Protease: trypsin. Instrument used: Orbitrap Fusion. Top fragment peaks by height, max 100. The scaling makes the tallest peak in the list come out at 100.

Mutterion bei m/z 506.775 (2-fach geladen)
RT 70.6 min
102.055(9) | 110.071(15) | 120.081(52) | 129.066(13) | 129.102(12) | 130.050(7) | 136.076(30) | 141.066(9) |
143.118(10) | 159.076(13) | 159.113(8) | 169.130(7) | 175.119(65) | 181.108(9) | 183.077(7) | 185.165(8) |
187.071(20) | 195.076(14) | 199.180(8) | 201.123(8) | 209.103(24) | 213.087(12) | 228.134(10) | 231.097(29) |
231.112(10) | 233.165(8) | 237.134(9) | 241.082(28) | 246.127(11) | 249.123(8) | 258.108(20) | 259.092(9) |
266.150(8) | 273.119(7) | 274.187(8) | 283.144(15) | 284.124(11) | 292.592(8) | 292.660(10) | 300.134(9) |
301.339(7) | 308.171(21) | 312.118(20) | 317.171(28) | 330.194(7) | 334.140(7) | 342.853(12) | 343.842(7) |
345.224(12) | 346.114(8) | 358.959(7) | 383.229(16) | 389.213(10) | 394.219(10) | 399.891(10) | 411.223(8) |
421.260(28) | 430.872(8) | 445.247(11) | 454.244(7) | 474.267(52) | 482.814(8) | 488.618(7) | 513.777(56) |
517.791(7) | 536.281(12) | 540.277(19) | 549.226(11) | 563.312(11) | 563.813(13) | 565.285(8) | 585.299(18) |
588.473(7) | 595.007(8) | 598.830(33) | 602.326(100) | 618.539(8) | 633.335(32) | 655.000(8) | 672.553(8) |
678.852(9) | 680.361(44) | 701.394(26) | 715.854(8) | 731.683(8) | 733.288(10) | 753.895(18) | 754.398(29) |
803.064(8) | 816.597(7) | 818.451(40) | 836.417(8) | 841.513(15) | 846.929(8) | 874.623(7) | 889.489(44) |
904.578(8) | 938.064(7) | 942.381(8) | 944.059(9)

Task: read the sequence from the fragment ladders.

The neutral mass of the precursor (m/z 506.775, 2+) is 1011.535 Da.

y ladder from the C-terminus, baseline water + proton = 19.018:
y1 175.119: +156.101 = R
y2 274.187: +99.068 = V
y3 345.224: +71.037 = A
y4 474.267: +129.043 = E
y5 602.326: +128.059 = Q
y6 701.394: +99.068 = V
Interval from the last y ion to the full peptide (MH+): 311.15 = a gap that this step does not resolve

From these steps alone: (311.15 Da)VQEAVR.

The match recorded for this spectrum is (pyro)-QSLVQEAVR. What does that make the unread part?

(pyro)-QSL accounts for the 311.15 gap (calc. 311.148).
The peptide's calculated mass is 1011.535 Da.

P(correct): 99%
Peak annotations: y5 = 602.326; y1 = 175.119; y4 = 474.267; y6 = 701.394; y5-NH3 = 585.299; a4 = 383.229; y3 = 345.224; y5-H2O^2 = 292.660; immonium E = 102.055; b4 = 411.223; y2 = 274.187
Apparently also in the isolation window: EEAGEFYAVHAGKPFVDR (4+), giving b2 = 259.092; y3 = 389.213; y4 = 536.281; y5 = 633.335; y7 = 818.451; y8 = 889.489